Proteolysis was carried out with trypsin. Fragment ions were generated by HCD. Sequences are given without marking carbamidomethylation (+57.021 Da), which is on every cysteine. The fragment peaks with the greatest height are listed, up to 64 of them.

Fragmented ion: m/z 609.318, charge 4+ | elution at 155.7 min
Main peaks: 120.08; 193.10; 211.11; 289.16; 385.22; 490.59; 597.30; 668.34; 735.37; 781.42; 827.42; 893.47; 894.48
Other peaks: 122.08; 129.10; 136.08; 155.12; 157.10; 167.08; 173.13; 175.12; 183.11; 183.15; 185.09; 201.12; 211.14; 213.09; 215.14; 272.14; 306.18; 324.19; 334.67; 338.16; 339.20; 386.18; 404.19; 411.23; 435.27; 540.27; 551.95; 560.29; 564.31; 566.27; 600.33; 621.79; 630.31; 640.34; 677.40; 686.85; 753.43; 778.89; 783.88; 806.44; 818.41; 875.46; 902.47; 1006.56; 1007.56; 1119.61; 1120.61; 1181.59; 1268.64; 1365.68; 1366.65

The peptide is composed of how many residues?
21 amino acid residues.

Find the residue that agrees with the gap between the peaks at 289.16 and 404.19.
It works out to 115.03, which fits asparagine (N) with deamidation (residue mass 115.03).

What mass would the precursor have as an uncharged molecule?
Using (m/z − 1.00728) × 4, the mass is 2433.243 Da.

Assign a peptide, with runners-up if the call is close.
RLDPDAIPSPIQVIEDDRN[Deamidated]NR - confident

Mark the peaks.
[(668.34, "b6"), (827.42, "y14(2+)"), (289.16, "y2"), (597.30, "b5"), (735.37, "y12(2+)"), (385.22, "b3"), (781.42, "b7"), (490.59, "y12(3+)"), (630.31, "y10(2+)"), (175.12, "y1"), (183.15, "int IP-28"), (551.95, "y14(3+)"), (185.09, "int PS"), (753.43, "a7"), (778.89, "y13(2+)"), (818.41, "y14-18(2+)"), (157.10, "int PS-28"), (338.16, "y5(2+)"), (272.14, "y2-17"), (560.29, "y4"), (566.27, "y9(2+)"), (339.20, "int PIQ"), (167.08, "int PS-18"), (404.19, "y3"), (211.14, "int IP"), (640.34, "a6"), (213.09, "int DP"), (686.85, "y11(2+)"), (334.67, "b6(2+)"), (621.79, "y10-17(2+)"), (386.18, "y3-18")]